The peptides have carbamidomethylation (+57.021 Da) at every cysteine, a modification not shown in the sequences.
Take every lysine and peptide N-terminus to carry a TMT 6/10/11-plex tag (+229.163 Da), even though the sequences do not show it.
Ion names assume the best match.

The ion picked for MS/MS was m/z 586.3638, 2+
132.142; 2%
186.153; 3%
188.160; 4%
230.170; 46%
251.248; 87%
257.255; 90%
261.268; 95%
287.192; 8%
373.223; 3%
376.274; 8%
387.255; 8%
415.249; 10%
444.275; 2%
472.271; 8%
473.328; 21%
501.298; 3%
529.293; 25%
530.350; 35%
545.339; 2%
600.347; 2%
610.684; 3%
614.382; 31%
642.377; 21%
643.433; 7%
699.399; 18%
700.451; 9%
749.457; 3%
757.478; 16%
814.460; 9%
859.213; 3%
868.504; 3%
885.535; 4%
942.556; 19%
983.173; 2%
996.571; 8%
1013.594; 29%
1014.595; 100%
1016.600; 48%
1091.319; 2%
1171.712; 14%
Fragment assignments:
y1+ 376.274
y2+ 473.328
y3+ 530.350
y4+ 643.433
y5+ 700.451
y6+ 757.478
y7+ 885.535
b1+ 287.192
b2+ 415.249
b3+ 472.271
b4+ 529.293
b5+ 642.377
b6+ 699.399
y7-NH3+ 868.504
a2+ 387.255
a3+ 444.275
a4+ 501.298
a5+ 614.382
p+ 1171.712
tag ion 230.170
Candidates: {"GQGGIGPK": "99%"}
PTMs: only the fixed ones | Elemental formula: C46[13C]8H92N12[15N]2O14 | Share of listed intensity explained: 37% | Protein match: Transgelin (MGAL_10B074503, A0A8B6CWL2) | Observed mass: 1170.713 Da | Stretches of unproven order: none

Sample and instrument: Origin (species): Mytilus galloprovincialis. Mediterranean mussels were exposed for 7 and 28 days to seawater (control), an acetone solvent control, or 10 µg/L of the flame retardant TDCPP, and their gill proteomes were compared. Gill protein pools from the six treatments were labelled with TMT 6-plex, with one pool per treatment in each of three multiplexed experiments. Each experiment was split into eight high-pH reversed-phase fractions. Digestion protease: trypsin. Spectra from LTQ Orbitrap Elite.